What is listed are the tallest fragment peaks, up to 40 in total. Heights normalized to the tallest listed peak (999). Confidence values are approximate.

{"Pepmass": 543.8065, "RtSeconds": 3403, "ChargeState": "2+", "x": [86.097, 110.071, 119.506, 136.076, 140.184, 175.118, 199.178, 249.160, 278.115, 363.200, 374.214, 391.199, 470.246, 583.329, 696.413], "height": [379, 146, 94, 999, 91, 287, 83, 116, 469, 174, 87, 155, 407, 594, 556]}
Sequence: GGYILLSAHR
Certainty: near certain, 99%
Calculated monoisotopic mass: 1085.5982 Da; Precursor mass error: +0.2 ppm; Bonds covered: 5 of 9; From protein: UDP-N-acetylglucosamine 2-epimerase (cps4L, A0A0H2UNJ4); Protein positions: 211-220; Taxon: Streptococcus pneumoniae
Peak labels:
86.097  immonium L/I
110.071  immonium H
136.076  immonium Y
175.118  y1
278.115  b3
363.200  a4
391.199  b4
470.246  y4
583.329  y5
696.413  y6

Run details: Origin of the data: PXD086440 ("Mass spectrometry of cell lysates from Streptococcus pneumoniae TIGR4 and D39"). Species listed for the study: Streptococcus pneumoniae TIGR4 and Streptococcus pneumoniae D39. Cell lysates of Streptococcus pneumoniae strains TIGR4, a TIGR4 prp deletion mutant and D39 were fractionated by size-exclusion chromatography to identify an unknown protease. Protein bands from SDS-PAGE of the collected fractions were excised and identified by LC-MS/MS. Digestion enzyme: trypsin. Note that the instrument was Q Exactive HF.